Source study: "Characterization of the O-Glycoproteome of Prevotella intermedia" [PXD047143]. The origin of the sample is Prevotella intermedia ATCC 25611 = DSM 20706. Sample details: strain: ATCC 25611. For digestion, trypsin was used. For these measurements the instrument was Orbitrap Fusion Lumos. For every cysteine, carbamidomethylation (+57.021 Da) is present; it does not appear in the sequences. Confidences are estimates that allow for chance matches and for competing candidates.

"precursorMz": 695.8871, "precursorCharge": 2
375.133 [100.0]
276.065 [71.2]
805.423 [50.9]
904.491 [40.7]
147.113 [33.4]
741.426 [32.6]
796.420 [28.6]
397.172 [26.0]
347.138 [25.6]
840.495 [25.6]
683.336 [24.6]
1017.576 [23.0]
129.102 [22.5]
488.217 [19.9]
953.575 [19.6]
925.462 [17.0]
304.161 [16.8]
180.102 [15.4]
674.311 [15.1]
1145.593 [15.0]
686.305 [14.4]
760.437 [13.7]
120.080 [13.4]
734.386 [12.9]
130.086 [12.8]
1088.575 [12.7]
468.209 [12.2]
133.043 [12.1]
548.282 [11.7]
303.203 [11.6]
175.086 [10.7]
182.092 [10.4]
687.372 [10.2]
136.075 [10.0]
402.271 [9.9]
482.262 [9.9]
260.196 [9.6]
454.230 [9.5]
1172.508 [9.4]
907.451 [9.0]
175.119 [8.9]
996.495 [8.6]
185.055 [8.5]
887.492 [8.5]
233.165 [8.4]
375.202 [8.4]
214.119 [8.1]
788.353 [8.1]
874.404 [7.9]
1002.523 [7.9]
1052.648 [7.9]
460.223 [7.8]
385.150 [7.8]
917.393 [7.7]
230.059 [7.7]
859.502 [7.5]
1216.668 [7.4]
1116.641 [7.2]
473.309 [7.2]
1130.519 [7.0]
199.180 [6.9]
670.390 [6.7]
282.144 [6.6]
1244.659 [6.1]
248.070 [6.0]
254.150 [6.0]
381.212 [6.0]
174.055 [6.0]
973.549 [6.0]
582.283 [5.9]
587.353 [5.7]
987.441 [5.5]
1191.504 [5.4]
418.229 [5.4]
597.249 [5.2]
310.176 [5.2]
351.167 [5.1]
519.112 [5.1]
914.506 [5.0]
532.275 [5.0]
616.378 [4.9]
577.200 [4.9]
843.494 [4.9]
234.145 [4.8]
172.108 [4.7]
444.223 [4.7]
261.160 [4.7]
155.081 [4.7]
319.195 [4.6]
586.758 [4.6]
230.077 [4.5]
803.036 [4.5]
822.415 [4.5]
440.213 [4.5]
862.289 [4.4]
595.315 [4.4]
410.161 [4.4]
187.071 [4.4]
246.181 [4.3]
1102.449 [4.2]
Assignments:
y1 147.113
y2 246.181
y3 303.203
y4 418.229
y5 532.275
y8 843.494
b4 548.282
b6 760.437
b7 859.502
b8 973.549
b9 1088.575
b10 1145.593
b11 1244.659
y1-18 129.102
y1-17 130.086
y11-18 1216.668
prec-17^2 687.372
immonium Y 136.075
Likeliest peptide: RYIDLVVNDGVK
Confidence: 90%
PTMs: none
Formula: C62H103N17O19
Precursor mass error: -1.4 ppm
Share of listed intensity explained: 16%
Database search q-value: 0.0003
From protein: Lysine--tRNA ligase (lysS, A0A2D3L5L2)
Measured neutral mass: 1389.760 Da